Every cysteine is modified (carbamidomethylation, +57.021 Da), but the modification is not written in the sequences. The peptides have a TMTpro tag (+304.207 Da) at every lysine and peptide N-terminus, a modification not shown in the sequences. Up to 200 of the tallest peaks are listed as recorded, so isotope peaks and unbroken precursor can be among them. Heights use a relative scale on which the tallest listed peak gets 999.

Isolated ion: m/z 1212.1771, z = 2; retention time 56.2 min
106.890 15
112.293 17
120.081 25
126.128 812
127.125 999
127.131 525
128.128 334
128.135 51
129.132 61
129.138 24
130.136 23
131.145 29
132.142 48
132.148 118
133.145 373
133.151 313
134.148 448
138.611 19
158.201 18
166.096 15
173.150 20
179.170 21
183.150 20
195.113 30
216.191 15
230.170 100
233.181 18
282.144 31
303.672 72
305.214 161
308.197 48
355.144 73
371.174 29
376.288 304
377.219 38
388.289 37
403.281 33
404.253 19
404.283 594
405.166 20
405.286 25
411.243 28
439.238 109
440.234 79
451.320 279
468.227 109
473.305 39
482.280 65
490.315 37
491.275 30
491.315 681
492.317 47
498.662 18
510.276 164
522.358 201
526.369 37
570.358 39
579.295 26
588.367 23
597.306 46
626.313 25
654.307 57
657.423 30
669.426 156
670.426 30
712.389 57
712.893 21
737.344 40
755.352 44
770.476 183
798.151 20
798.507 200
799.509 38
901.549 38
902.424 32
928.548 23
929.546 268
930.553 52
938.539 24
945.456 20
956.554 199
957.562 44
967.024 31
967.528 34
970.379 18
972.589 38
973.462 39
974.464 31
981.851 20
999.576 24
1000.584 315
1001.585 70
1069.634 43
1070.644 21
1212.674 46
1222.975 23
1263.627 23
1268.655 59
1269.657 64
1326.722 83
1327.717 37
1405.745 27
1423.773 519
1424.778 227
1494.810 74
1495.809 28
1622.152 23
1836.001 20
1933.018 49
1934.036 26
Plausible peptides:
* VSPPLMAPPCIWTFAK, 0.99
Mods: only the fixed ones
Monoisotopic mass: 2422.3402 Da
Explained intensity: 87%
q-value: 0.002
Organism: Homo sapiens
Observed mass: 2422.340 Da
Fragment ions:
- 120.081: imm F
- 126.128: reporter
- 127.125: reporter
- 127.131: reporter
- 128.128: reporter
- 128.135: reporter
- 129.132: reporter
- 129.138: reporter
- 130.136: reporter
- 131.145: reporter
- 132.142: reporter
- 132.148: reporter
- 133.145: reporter
- 133.151: reporter
- 134.148: reporter
- 195.113: PP internal
- 282.144: SPP internal
- 305.214: cleaved tag
- 308.197: PPL internal
- 355.144: PPC internal
- 371.174: PCI internal
- 376.288: a1+
- 404.283: b1+
- 405.286: b1+ 13C
- 439.238: PPLM internal
- 451.320: y1+
- 468.227: PPCI internal
- 473.305: b2-H2O+
- 491.315: b2+
- 492.317: b2+ 13C
- 510.276: PPLMA internal
- 522.358: y2+
- 570.358: b3-H2O+
- 588.367: b3+
- 654.307: PPCIW internal
- 669.426: y3+
- 670.426: y3+ 13C
- 712.389: y9++
- 712.893: y9++ 13C
- 755.352: PPCIWT internal
- 770.476: y4+
- 798.507: b5+
- 799.509: b5+ 13C
- 901.549: a6+
- 929.546: b6+
- 930.553: b6+ 13C
- 938.539: y5-H2O+
- 956.554: y5+
- 957.562: y5+ 13C
- 967.024: y14++
- 967.528: y14++ 13C
- 972.589: a7+
- 1000.584: b7+
- 1001.585: b7+ 13C
- 1069.634: y6+
- 1070.644: y6+ 13C
- 1326.722: y8+
- 1327.717: y8+ 13C
- 1423.773: y9+
- 1424.778: y9+ 13C
- 1494.810: y10+
- 1495.809: y10+ 13C
- 1836.001: y13+

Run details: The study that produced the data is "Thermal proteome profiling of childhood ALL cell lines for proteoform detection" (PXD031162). Biological source: Homo sapiens. Recorded for this sample: material: cells; health: childhood B cell precursor acute lymphoblastic leukemia; extract: soluble protein after heat treatment; fraction: 56. Enzyme used for proteolysis: trypsin. Acquired on Q Exactive HF with HCD.